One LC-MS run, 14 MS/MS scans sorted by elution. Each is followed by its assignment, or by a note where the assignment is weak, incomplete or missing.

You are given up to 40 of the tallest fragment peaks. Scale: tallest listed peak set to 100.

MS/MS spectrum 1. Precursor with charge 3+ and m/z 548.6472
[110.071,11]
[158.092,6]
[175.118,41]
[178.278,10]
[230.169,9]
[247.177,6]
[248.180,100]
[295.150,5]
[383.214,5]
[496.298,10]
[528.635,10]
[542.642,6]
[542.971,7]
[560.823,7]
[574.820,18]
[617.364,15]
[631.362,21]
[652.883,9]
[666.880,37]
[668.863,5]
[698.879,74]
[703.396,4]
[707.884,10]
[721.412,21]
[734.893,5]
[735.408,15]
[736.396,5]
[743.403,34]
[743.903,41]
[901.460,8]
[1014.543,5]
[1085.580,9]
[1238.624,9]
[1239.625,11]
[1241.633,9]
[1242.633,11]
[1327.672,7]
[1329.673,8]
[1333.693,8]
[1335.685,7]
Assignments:
ion	m/z
y1 +R	175.118
y3 +AH	383.214
y4 +I	496.298
b6(2+)	574.820
b7(2+) +I	631.362
b8(2+) +A	666.880
b9(2+) +H	735.408
y1-NH3	158.092
y2-NH3	295.150
precursor-H2O(3+)	542.642
precursor-NH3(3+)	542.971
imm H	110.071
cleaved tag	230.169
Potential peptides:
  (tmt)-EAYK(tmt)S(-h2o)EIAHR: outside chance
  (tmt)-EAYK(tmt)SE(-h2o)IAHR: outside chance
  (tmt)-E(-h2o)AYK(tmt)SEIAHR: outside chance
The site of the modification is ambiguous.

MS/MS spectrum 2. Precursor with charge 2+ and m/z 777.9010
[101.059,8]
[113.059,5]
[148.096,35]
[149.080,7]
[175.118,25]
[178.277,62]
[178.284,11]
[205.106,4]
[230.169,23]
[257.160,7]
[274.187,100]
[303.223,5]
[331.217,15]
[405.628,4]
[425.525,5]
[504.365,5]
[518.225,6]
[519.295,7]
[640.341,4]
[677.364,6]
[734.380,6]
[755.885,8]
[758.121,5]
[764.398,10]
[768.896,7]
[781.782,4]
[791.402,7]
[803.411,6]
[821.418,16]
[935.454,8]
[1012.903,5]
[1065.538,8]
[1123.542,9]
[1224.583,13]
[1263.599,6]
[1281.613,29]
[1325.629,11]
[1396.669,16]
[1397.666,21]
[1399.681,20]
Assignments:
ion	m/z
y1 +R	175.118
y2 +V	274.187
y6	734.380
y7 +G	791.402
y9 +GS	935.454
y11 +ST	1123.542
y12 +T	1224.583
b1 +(tmt)-T	331.217
b3 +TS	519.295
b5 +TG	677.364
b6 +S	764.398
b7 +G	821.418
b9 +PF	1065.538
b11 +TD	1281.613
y2-NH3	257.160
b7-H2O	803.411
b11-H2O	1263.599
a1	303.223
precursor-H2O(2+)	768.896
cleaved tag	230.169
Potential peptides:
  (tmt)-TTSTGSGPFTDVR: secure

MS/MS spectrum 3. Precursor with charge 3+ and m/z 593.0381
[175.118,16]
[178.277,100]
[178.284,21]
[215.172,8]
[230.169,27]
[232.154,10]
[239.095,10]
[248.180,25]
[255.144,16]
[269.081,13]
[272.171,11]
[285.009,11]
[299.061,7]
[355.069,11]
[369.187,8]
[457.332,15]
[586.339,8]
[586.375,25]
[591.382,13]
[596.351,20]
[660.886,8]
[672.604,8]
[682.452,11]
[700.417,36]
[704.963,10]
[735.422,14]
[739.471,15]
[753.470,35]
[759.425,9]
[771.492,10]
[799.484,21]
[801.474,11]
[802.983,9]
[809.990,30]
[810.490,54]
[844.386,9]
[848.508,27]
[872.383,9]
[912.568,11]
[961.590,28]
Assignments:
ion	m/z
y1 +R	175.118
y2 +P	272.171
y5 +PIN	596.351
y11(2+)	660.886
b2 +K(tmt)V	457.332
b3 +E	586.375
b4 +N	700.417
b5 +V	799.484
b6 +L	912.568
b8(2+) +IR	591.382
b11(2+) +PIN	753.470
y2-NH3	255.144
y3-NH3	369.187
y6-NH3	735.422
y7-NH3	848.508
y8-NH3	961.590
a5	771.492
cleaved tag	230.169
Potential peptides:
  K(tmt)VENVLIRPINPR: uncertain
  (tmt)-KVENVLIRPINPR: uncertain
The site of the modification is ambiguous.

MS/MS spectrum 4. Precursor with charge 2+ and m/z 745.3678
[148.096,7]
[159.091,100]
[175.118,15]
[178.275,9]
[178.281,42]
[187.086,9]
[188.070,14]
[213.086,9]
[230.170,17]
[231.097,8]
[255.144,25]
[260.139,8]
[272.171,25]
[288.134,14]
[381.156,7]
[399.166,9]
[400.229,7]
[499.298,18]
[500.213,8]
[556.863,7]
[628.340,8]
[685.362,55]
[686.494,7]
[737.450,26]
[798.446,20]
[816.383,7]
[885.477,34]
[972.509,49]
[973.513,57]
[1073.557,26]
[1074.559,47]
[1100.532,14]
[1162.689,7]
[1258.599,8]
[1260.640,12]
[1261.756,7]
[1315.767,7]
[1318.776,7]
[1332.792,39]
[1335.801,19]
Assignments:
ion	m/z
y1 +R	175.118
y2 +P	272.171
y3 +Q	400.229
y4 +V	499.298
y5 +E	628.340
y6 +G	685.362
y7 +I	798.446
y8 +S	885.477
y9 +S	972.509
y10 +T	1073.557
b2 +ET	231.097
y2-NH3	255.144
b2-H2O	213.086
b3-H2O	399.166
b4-H2O	500.213
int. TW-CO	260.139
int. TW	288.134
imm W	159.091
y9+i	973.513
Potential peptides:
  ETWTSSIGEVQPR: secure

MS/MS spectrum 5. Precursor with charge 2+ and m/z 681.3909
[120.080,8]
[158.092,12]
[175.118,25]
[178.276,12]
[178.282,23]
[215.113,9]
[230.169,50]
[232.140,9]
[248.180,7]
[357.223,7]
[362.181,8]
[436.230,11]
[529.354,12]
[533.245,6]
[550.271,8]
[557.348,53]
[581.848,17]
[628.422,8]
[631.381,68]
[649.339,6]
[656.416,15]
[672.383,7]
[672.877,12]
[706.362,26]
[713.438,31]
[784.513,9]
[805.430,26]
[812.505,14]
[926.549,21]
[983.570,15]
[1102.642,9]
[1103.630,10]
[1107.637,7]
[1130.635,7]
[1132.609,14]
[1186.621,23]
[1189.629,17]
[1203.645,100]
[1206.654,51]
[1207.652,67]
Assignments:
ion	m/z
y1 +R	175.118
y2 +G	232.140
y4 +GF	436.230
y5 +N	550.271
y6 +V	649.339
y7 +G	706.362
y8 +V	805.430
b2 +(tmt)-VK(succ)	557.348
b3 +V	656.416
b4 +G	713.438
b5 +V	812.505
b6 +N	926.549
b7 +G	983.570
b8 +F	1130.635
y1-NH3	158.092
y2-NH3	215.113
y3-NH3	362.181
y5-NH3	533.245
a2	529.354
a3	628.422
a5	784.513
a8	1102.642
precursor-H2O(2+)	672.383
precursor-NH3(2+)	672.877
imm F	120.080
cleaved tag	230.169
Potential peptides:
  (tmt)-VK(succ)VGVNGFGR: probable

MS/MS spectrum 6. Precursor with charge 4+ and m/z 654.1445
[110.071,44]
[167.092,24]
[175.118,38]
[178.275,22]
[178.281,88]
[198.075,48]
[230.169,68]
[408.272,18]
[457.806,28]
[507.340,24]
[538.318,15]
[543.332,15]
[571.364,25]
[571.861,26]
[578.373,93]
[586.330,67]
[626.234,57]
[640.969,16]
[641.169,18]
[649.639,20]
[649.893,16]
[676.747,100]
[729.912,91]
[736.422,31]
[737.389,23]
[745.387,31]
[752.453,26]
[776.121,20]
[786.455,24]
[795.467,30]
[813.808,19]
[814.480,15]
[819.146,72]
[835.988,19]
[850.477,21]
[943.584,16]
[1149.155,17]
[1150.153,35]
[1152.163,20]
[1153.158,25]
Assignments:
ion	m/z
y1 +R	175.118
y6	586.330
y7 +K(tmt)	943.584
y9(2+) +LV	578.373
y13(2+)	736.422
y15(2+) +VE	850.477
y18(3+) +VK(tmt)V	752.453
b3(2+) +(tmt)-EVK(tmt)	408.272
b4(2+) +V	457.806
b5(2+) +V	507.340
b6(2+) +E	571.861
b10(2+)	729.912
b11(2+) +L	786.455
b12(2+) +V	835.988
b13(3+) +K(tmt)	676.747
b17(3+)	776.121
precursor-H2O(4+)	649.639
cleaved tag	230.169
precursor-H2O(4+)+i	649.893
Potential peptides:
  (tmt)-EVK(tmt)VVESGGDLVK(tmt)PGGSLR: favoured

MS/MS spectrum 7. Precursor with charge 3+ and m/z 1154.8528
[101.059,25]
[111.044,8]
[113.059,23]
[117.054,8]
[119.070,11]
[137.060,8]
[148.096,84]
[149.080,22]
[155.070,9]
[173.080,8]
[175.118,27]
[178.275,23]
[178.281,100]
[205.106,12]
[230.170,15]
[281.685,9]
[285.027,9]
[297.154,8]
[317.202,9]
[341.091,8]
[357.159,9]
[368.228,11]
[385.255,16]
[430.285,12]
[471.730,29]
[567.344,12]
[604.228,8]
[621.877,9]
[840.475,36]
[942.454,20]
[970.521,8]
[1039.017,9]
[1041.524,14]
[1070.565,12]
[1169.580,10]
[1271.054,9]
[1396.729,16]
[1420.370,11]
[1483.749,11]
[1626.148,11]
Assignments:
ion	m/z
y1 +R	175.118
y3 +PL	385.255
y7	840.475
y9 +TE	1070.565
y12 +PTQ	1396.729
y13 +S	1483.749
b1 +(tmt)-S	317.202
b2 +I	430.285
b3 +H	567.344
b6 +MED	942.454
b6(2+)	471.730
b7 +V	1041.524
b8 +Q	1169.580
y3-NH3	368.228
int. PMQ	357.159
cleaved tag	230.170
Potential peptides:
  (tmt)-SIHMEDVQDQC(cam)SC(cam)C(cam)SPTQTEPMQVPLR: probable

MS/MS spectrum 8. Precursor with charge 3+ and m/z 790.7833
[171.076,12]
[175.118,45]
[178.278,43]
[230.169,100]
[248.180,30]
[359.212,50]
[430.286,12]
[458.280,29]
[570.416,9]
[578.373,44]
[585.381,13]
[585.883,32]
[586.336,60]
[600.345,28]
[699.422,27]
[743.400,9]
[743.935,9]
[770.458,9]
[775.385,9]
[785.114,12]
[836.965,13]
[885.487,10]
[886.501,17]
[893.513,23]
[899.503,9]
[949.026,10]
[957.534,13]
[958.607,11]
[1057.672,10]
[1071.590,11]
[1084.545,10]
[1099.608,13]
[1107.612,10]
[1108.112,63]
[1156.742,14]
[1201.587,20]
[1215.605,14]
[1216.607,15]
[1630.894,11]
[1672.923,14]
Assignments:
ion	m/z
y1 +R	175.118
y6	600.345
y9(2+) +LVK(tmt)	585.381
b1 +(tmt)-E	359.212
b2 +V	458.280
b3 +Q	586.336
b4 +L	699.422
b6 +GE	885.487
b10	1201.587
a2	430.286
precursor-NH3(3+)	785.114
int. LVK(tmt)	570.416
cleaved tag	230.169
Potential peptides:
  (tmt)-EVQLGESGGDLVK(tmt)PAGSLR: uncertain

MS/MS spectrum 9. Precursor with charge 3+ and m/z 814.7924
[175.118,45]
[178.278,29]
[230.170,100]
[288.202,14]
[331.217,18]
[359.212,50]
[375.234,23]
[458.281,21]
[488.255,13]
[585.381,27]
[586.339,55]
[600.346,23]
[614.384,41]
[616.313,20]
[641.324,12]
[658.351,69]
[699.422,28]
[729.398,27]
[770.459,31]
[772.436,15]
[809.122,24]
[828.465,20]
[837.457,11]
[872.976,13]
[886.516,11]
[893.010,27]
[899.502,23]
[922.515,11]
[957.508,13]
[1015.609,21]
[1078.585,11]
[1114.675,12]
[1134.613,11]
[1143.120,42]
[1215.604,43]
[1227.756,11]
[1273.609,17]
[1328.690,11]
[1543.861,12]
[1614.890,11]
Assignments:
ion	m/z
y1 +R	175.118
y2 +L	288.202
y3 +S	375.234
y6 +PAG	600.346
y9(2+) +LVK(tmt)	585.381
y14	1614.890
b1 +(tmt)-E	359.212
b2 +V	458.281
b3 +Q	586.339
b4 +L	699.422
b5 +E	828.465
b6 +E	957.508
b10	1273.609
a1	331.217
precursor-NH3(3+)	809.122
cleaved tag	230.170
Potential peptides:
  (tmt)-EVQLEESGGDLVK(tmt)PAGSLR: favoured

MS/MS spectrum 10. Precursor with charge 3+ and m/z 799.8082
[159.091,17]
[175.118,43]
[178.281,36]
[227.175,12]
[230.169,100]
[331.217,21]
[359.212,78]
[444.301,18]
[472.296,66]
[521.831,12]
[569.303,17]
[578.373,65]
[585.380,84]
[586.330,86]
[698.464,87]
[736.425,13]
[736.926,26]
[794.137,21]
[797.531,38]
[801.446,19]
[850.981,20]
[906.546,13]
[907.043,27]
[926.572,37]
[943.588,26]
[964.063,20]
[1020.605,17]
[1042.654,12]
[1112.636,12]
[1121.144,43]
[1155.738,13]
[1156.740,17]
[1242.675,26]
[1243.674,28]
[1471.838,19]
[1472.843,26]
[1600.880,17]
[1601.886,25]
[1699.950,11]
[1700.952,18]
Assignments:
ion	m/z
y1 +R	175.118
b1 +(tmt)-E	359.212
b2 +I	472.296
b3 +N	586.330
b3-NH3	569.303
a1	331.217
a2	444.301
cleaved tag	230.169
Potential peptides:
  (tmt)-EINLNNMK(tmt)RTPIPQIR with an M+2 precursor: uncertain

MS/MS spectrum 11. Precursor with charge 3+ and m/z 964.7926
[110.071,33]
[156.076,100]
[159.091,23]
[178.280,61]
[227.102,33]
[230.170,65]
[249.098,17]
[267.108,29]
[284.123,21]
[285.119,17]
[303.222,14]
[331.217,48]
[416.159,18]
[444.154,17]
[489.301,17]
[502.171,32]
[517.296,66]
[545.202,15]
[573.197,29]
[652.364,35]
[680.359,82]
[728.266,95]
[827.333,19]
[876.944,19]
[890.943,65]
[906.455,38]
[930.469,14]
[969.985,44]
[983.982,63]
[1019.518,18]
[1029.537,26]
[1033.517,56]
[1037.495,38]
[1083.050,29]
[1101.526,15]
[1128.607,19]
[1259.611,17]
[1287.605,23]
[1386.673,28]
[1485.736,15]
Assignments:
ion	m/z
y1 +H	156.076
y2 +E	285.119
y4 +GC(cam)	502.171
y6 +PE	728.266
y7 +V	827.333
b1 +(tmt)-T	331.217
b2 +W	517.296
b3 +Y	680.359
b5 +PE	906.455
b6 +M	1037.495
b10(2+)	890.943
b11(2+) +W	983.982
b12(2+) +V	1033.517
b13(2+) +V	1083.050
y2-H2O	267.108
a1	303.222
a2	489.301
a3	652.364
int. PE	227.102
int. PEG	284.123
int. PEGC(cam)	444.154
int. PEGC(cam)E	573.197
int. PK(tmt)C(cam)EW	930.469
int. PK(tmt)C(cam)EWV	1029.537
imm H	110.071
imm W	159.091
cleaved tag	230.170
Potential peptides:
  (tmt)-TWYPEMPK(tmt)C(cam)EWVVPEGC(cam)EH: secure

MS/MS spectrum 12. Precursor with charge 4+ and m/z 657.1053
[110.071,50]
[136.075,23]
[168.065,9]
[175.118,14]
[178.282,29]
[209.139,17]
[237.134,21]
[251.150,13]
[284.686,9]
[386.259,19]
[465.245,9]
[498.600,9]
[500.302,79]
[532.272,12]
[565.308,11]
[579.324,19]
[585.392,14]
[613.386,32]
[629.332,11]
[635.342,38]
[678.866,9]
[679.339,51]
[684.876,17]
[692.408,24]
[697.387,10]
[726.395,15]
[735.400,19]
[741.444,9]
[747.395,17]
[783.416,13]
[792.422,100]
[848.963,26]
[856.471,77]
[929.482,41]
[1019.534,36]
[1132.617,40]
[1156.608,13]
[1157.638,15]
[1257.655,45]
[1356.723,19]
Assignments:
ion	m/z
y1 +R	175.118
y3 +K(succ)E	532.272
y4 +F	679.339
y5 +L	792.422
y6 +H	929.482
y6(2+)	465.245
y8 +NI	1156.608
y9 +T	1257.655
y9(2+)	629.332
y10 +V	1356.723
y10(2+)	678.866
y11(2+) +H	747.395
y11(3+)	498.600
b2 +(tmt)-GV	386.259
b3 +N	500.302
b4 +L	613.386
b5 +Q	741.444
b6 +D	856.471
b7 +Y	1019.534
b8 +L	1132.617
b9(2+) +H	635.342
b10(2+) +V	684.876
b11(2+) +T	735.400
b13(2+) +NI	848.963
b11-H2O(2+)	726.395
b12-H2O(2+)	783.416
a4	585.392
int. HV-CO	209.139
int. HV	237.134
int. LH	251.150
imm H	110.071
imm Y	136.075
Potential peptides:
  (tmt)-GVNLQDYLHVTNIHLFK(succ)ER: probable

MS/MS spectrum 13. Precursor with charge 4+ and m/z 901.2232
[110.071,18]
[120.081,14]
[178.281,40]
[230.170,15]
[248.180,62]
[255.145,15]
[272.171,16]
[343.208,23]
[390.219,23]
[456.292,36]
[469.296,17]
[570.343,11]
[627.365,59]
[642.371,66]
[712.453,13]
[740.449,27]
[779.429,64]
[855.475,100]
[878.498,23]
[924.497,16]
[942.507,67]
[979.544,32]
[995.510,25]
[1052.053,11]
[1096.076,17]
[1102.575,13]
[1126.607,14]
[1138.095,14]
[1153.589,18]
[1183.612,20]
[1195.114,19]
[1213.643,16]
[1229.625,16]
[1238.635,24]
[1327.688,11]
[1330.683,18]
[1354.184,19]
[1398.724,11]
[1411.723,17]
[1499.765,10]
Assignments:
ion	m/z
y2 +PR	272.171
y3 +A	343.208
y4 +I	456.292
y5 +W	642.371
y6 +H	779.429
y6(2+)	390.219
y7 +V	878.498
y8 +T	979.544
y9 +F	1126.607
y10 +S	1213.643
y11 +N	1327.688
y12 +A	1398.724
y13 +T	1499.765
b15(2+)	995.510
b16(2+) +I	1052.053
b17(2+) +T	1102.575
b18(2+) +A	1138.095
b19(2+) +N	1195.114
b20(2+) +S	1238.635
y2-NH3	255.145
b20-H2O(2+)	1229.625
b22-NH3(2+)	1354.184
imm H	110.071
imm F	120.081
cleaved tag	230.170
Potential peptides:
  (tmt)-Q(-nh3)K(tmt)TGLDSPSGIDFSDITANSFTVHWIAPR: outside chance

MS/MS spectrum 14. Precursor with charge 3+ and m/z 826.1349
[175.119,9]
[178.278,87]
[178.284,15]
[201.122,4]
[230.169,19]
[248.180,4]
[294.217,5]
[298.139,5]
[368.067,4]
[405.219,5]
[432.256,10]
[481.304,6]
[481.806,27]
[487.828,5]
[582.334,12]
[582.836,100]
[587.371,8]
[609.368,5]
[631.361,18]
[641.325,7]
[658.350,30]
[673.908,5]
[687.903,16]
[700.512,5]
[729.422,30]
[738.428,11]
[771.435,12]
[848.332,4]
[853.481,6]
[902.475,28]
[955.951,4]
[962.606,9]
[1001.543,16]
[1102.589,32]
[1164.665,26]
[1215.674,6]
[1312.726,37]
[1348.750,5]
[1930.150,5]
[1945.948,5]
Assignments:
ion	m/z
y1 +R	175.119
y4 +AVS	432.256
y6 +PE	658.350
y7 +I	771.435
y8 +M	902.475
y9 +V	1001.543
y10 +T	1102.589
y11 +I	1215.674
y12 +P	1312.726
b1(2+) +(tmt)-K(tmt)	294.217
b2 +L	700.512
b4 +FD	962.606
b4(2+)	481.806
b6 +SD	1164.665
b6(2+)	582.836
b7(2+) +P	631.361
b8(2+) +I	687.903
b9(2+) +T	738.428
b11(2+) +VM	853.481
y6-NH3	641.325
b9-H2O(2+)	729.422
int. TV	201.122
int. PEA	298.139
cleaved tag	230.169
Potential peptides:
  (tmt)-K(tmt)LFDSDPITVMIPEAVSR: secure

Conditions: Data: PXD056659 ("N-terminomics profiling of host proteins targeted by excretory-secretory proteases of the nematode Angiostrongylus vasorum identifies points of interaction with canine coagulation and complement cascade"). Species listed for the study: Canis lupus familiaris and Angiostrongylus vasorum. ProteoMiner enrichment, reduction/alkylation, TMT10plex N-terminal labelling, pooling, trypsin digestion, HPG-ALD polymer negative selection (TAILS), C18 cleanup; nanoLC C18 Orbitrap Fusion Lumos DDA, HCD, positive mode. Recorded for this sample: material: plasma (citrate); health: healthy; tmt channels: Angiostrongylus vasorum ESP-treated and PBS control, 5 dogs each; extract: post-polymer N-terminal peptides (TAILS). Protease used: trypsin. Acquired on Orbitrap Fusion Lumos with HCD.